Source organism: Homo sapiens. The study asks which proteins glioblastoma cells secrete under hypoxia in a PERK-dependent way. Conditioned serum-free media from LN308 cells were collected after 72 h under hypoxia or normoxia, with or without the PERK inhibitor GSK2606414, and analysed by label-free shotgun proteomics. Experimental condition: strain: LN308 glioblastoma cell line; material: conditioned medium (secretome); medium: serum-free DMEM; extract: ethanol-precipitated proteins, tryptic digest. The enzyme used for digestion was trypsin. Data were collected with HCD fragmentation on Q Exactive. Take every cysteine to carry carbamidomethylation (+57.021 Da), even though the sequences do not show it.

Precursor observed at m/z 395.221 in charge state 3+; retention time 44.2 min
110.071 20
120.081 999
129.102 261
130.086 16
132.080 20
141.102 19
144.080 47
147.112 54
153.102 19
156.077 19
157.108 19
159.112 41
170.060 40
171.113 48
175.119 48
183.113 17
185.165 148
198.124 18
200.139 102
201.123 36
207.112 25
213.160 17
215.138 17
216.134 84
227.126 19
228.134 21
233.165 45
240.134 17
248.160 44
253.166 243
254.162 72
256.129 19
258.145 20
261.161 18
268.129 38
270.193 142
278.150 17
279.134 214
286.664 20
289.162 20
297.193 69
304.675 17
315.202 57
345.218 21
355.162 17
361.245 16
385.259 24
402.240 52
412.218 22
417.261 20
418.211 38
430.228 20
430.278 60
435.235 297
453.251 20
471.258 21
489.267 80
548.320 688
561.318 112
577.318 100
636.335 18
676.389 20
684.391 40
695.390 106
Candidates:
* SKVSSFLRPY, probability 0.99
Modified residues: none; Bond coverage: 6 of 9; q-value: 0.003; From protein: Signal peptide, CUB and EGF-like domain-containing protein 3 (SCUBE3, Q8IX30); Location: 983-992; Species: Homo sapiens; Neutral mass: 1182.641 Da; Residues the ladder does not order: S1-K2, P9-Y10
Annotation: 120.081: Imm-F, 198.124: b2-H2O, 216.134: b2, 233.165: internal-FL-CO, 254.162: internal-RP, 261.161: internal-FL, 270.193: internal-LR, 279.134: y2, 297.193: b3-H2O, 315.202: b3, 417.261: internal-FLR, 418.211: y3-NH3, 435.235: y3, 471.258: b5-H2O, 489.267: b5, 548.320: y4, 636.335: b6, 695.390: y5